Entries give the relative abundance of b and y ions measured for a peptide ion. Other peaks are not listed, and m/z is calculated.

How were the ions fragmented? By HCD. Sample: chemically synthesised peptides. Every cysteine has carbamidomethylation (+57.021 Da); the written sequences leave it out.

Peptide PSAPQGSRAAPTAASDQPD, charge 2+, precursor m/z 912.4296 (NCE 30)
1593.762/15.0 (b(17)+)
1568.730/2.0 (y(16)+)
1465.703/17.0 (b(16)+)
1350.676/5.0 (b(15)+)
1263.644/12.0 (b(14)+)
1192.607/8.0 (b(13)+)
1121.570/3.0 (b(12)+)
923.469/27.0 (b(10)+)
901.390/7.0 (y(9)+)
852.432/3.0 (b(9)+)
845.911/2.0 (b(18)++)
797.384/25.0 (b(17)++)
784.869/5.0 (y(16)++)
781.395/4.0 (b(8)+)
733.355/20.0 (b(16)++)
675.842/6.0 (b(15)++)
672.313/3.0 (y(14)++)
632.326/6.0 (b(14)++)
596.807/9.0 (b(13)++)
561.289/3.0 (b(12)++)
481.241/3.0 (b(5)+)
359.156/4.0 (y(3)+)
256.129/9.0 (b(3)+)
231.098/100.0 (y(2)+)
185.092/7.0 (b(2)+)
134.045/5.0 (y(1)+)

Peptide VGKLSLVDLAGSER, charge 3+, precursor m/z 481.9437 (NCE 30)
1046.548/1.0 (y(10)+)
925.572/4.0 (b(9)+)
846.432/2.0 (y(8)+)
812.488/43.0 (b(8)+)
747.363/34.0 (y(7)+)
697.461/7.0 (b(7)+)
672.878/1.0 (y(13)++)
632.336/19.0 (y(6)+)
598.392/26.0 (b(6)+)
519.252/90.0 (y(5)+)
485.308/5.0 (b(5)+)
463.289/1.0 (b(9)++)
448.215/100.0 (y(4)+)
406.747/15.0 (b(8)++)
398.276/5.0 (b(4)+)
391.194/8.0 (y(3)+)
349.234/1.0 (b(7)++)
316.672/2.0 (y(6)++)
304.162/2.0 (y(2)+)
285.192/3.0 (b(3)+)
260.130/2.0 (y(5)++)
175.119/10.0 (y(1)+)
157.097/2.0 (b(2)+)

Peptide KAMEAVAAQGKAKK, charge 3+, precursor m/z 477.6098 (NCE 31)
1085.577/5.2 (b(11)+)
971.600/8.6 (y(10)+)
900.562/5.2 (y(9)+)
801.494/56.9 (y(8)+)
772.402/17.2 (b(8)+)
730.457/48.3 (y(7)+)
701.365/48.3 (b(7)+)
659.420/37.9 (y(6)+)
651.864/100.0 (y(13)++)
642.858/36.2 (b(13)++)
630.328/60.4 (b(6)+)
616.345/41.4 (y(12)++)
578.811/12.1 (b(12)++)
550.825/15.5 (y(11)++)
531.361/63.8 (y(5)+)
531.260/53.5 (b(5)+)
486.303/19.0 (y(10)++)
474.340/6.9 (y(4)+)
460.222/8.6 (b(4)+)
450.785/5.2 (y(9)++)
401.251/27.6 (y(8)++)
386.705/6.9 (b(8)++)
365.732/27.6 (y(7)++)
351.186/12.1 (b(7)++)
346.245/17.2 (y(3)+)
331.180/5.2 (b(3)+)
330.214/8.6 (y(6)++)
315.668/10.3 (b(6)++)
275.208/8.6 (y(2)+)
266.184/3.4 (y(5)++)
200.139/19.0 (b(2)+)
147.113/44.8 (y(1)+)

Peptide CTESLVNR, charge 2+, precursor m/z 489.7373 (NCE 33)
818.437/30.0 (y(7)+)
717.389/100.0 (y(6)+)
588.346/73.0 (y(5)+)
501.314/20.0 (y(4)+)
478.160/2.0 (b(4)+)
391.128/4.0 (b(3)+)
388.230/31.0 (y(3)+)
359.198/6.0 (y(6)++)
289.162/19.0 (y(2)+)
262.086/17.0 (b(2)+)
175.119/24.0 (y(1)+)

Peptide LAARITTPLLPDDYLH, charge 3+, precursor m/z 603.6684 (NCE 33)
1082.552/2.0 (y(9)+)
1050.667/25.0 (b(10)+)
985.499/2.0 (y(8)+)
937.583/94.0 (b(9)+)
872.415/15.0 (y(7)+)
824.499/4.0 (b(8)+)
812.938/1.0 (y(14)++)
759.331/100.0 (y(6)+)
727.446/42.0 (b(7)+)
662.278/20.0 (y(5)+)
626.398/4.0 (b(6)+)
547.251/12.0 (y(4)+)
541.779/3.0 (y(9)++)
469.295/5.0 (b(9)++)
436.711/6.0 (y(7)++)
432.224/8.0 (y(3)+)
412.753/16.0 (b(8)++)
412.267/4.0 (b(4)+)
380.169/76.0 (y(6)++)
364.227/3.0 (b(7)++)
269.161/24.0 (y(2)+)
185.128/5.0 (b(2)+)
156.077/70.0 (y(1)+)

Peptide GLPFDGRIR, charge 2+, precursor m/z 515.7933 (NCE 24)
860.474/6.0 (y(7)+)
856.468/5.0 (b(8)+)
763.421/2.0 (y(6)+)
743.383/6.0 (b(7)+)
616.353/2.0 (y(5)+)
530.261/3.0 (b(5)+)
501.326/12.0 (y(4)+)
487.283/3.0 (y(8)++)
430.741/100.0 (y(7)++)
308.680/1.0 (y(5)++)
288.203/1.0 (y(2)+)
268.166/1.0 (b(3)+)
251.166/17.0 (y(4)++)
175.119/7.0 (y(1)+)
171.113/2.0 (b(2)+)

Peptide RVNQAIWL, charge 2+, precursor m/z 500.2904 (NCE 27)
868.479/17.0 (b(7)+)
682.399/100.0 (b(6)+)
569.315/23.0 (b(5)+)
498.278/6.0 (b(4)+)
434.743/11.0 (b(7)++)
318.181/27.0 (y(2)+)
285.161/6.0 (b(5)++)
249.643/3.0 (b(4)++)
132.102/8.0 (y(1)+)

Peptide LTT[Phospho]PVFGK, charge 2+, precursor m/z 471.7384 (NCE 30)
829.386/27.0 (y(7)+)
728.338/7.0 (y(6)+)
547.324/100.0 (y(5)+)
450.271/18.0 (y(4)+)
415.196/19.0 (y(7)++)
396.153/14.0 (b(3)+)
351.203/40.0 (y(3)+)
274.166/18.0 (y(5)++)
215.139/29.0 (b(2)+)
204.134/14.0 (y(2)+)
147.113/29.0 (y(1)+)

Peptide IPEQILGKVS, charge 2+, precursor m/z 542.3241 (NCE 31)
970.557/24.0 (y(9)+)
879.530/22.0 (b(8)+)
873.504/21.0 (y(8)+)
751.435/18.0 (b(7)+)
744.461/16.0 (y(7)+)
694.413/17.0 (b(6)+)
616.403/12.0 (y(6)+)
581.329/46.0 (b(5)+)
503.319/23.0 (y(5)+)
489.803/15.0 (b(9)++)
485.782/100.0 (y(9)++)
468.245/41.0 (b(4)+)
390.235/24.0 (y(4)+)
340.187/17.0 (b(3)+)
333.213/6.0 (y(3)+)
211.144/18.0 (b(2)+)
205.118/22.0 (y(2)+)
106.050/4.0 (y(1)+)

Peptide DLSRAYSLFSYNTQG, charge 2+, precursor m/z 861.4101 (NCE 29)
1518.722/18.0 (b(13)+)
1417.675/60.0 (b(12)+)
1303.632/70.0 (b(11)+)
1140.568/65.0 (b(10)+)
1053.536/100.0 (b(9)+)
906.468/65.0 (b(8)+)
793.384/23.0 (b(7)+)
759.865/28.0 (b(13)++)
706.352/26.0 (b(6)+)
669.284/9.0 (y(6)+)
570.788/10.0 (b(10)++)
543.289/9.0 (b(5)+)
419.188/12.0 (y(4)+)
305.146/38.0 (y(3)+)
204.098/34.0 (y(2)+)

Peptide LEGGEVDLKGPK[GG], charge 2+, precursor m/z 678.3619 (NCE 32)
1242.632/13.0 (y(11)+)
1113.590/93.0 (y(10)+)
1095.568/10.0 (b(11)+)
1056.568/19.0 (y(9)+)
999.547/25.0 (y(8)+)
998.515/6.0 (b(10)+)
941.494/2.0 (b(9)+)
870.504/50.0 (y(7)+)
771.436/75.0 (y(6)+)
700.315/9.0 (b(7)+)
656.409/44.0 (y(5)+)
621.820/5.0 (y(11)++)
585.288/4.0 (b(6)+)
557.299/11.0 (y(10)++)
543.325/51.0 (y(4)+)
528.788/6.0 (y(9)++)
500.277/9.0 (y(8)++)
486.219/9.0 (b(5)+)
415.230/100.0 (y(3)+)
358.208/63.0 (y(2)+)
357.177/10.0 (b(4)+)
300.155/14.0 (b(3)+)
261.156/15.0 (y(1)+)
243.134/66.0 (b(2)+)

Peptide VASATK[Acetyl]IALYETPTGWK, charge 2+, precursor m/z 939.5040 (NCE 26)
1549.826/11.0 (y(13)+)
1448.778/11.0 (y(12)+)
1278.673/46.0 (y(11)+)
1165.589/100.0 (y(10)+)
1094.552/44.0 (y(9)+)
1060.604/1.0 (b(10)+)
981.468/61.0 (y(8)+)
897.540/7.0 (b(9)+)
818.404/29.0 (y(7)+)
784.456/13.0 (b(8)+)
775.417/1.0 (y(13)++)
724.893/1.0 (y(12)++)
713.419/16.0 (b(7)+)
689.362/25.0 (y(6)+)
600.335/19.0 (b(6)+)
588.314/45.0 (y(5)+)
491.261/1.0 (y(4)+)
430.230/9.0 (b(5)+)
390.214/6.0 (y(3)+)
333.192/1.0 (y(2)+)
329.182/4.0 (b(4)+)
258.145/7.0 (b(3)+)
171.113/7.0 (b(2)+)
147.113/5.0 (y(1)+)